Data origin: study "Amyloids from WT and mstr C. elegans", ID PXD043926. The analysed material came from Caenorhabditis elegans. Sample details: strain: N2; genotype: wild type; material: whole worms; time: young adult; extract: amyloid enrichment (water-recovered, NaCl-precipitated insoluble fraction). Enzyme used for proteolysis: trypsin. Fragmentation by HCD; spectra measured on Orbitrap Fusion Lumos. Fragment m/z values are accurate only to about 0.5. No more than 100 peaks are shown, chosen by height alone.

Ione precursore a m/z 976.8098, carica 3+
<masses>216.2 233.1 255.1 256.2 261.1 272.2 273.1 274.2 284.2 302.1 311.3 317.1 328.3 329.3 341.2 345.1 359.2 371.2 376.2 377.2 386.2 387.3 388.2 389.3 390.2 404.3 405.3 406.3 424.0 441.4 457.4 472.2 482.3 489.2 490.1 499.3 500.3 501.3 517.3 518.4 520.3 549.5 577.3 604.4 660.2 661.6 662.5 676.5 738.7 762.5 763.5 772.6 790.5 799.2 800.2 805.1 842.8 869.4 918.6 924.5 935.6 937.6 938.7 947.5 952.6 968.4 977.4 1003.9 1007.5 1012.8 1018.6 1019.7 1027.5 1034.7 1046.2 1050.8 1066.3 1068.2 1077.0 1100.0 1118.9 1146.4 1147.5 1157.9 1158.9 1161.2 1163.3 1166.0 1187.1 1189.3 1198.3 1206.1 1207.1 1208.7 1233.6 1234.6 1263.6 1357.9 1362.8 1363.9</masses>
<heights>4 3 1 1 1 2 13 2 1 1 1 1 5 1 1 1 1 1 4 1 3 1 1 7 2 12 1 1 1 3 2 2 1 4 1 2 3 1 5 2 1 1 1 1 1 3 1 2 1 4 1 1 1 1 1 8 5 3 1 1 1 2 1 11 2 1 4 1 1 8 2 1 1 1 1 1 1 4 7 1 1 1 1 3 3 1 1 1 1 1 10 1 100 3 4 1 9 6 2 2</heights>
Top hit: SQGMIPYQMGVNFLESQAGKTGFGQPR
ID confidence: 0.99
Mods: none
Bond coverage: 12 of 26
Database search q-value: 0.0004
Protein: Calponin-like protein OV9M (clik-1, Q23050)
Residues: 321-347
Organism: Caenorhabditis elegans
Precursor neutral mass: 2927.408 Da
Residues the ladder does not order: S1-Q2, P6-Y7, M9-E15, S16-Q17, G19-K20, G22-F23, G24-R27
Marked peaks: 273.1 b3, 404.3 b4, 947.5 y9, 1263.6 y23^2+, 1012.8 y19^2+, 805.1 y22^3+, 389.3 b7^2+, 842.8 y23^3+, 517.3 b5, 216.2 b2, 376.2 a4, 762.5 y7, 1233.6 y12, 386.2 b4-H2O, 500.3 b5-NH3, 661.6 y6, 1018.6 y10, 457.4 y4, 499.3 b5-H2O, 518.4 b5 isotope, 1234.6 y12 isotope, 405.3 b4 isotope, 1019.7 y10 isotope, 662.5 y6 isotope, 763.5 y7 isotope, 501.3 b5-NH3 isotope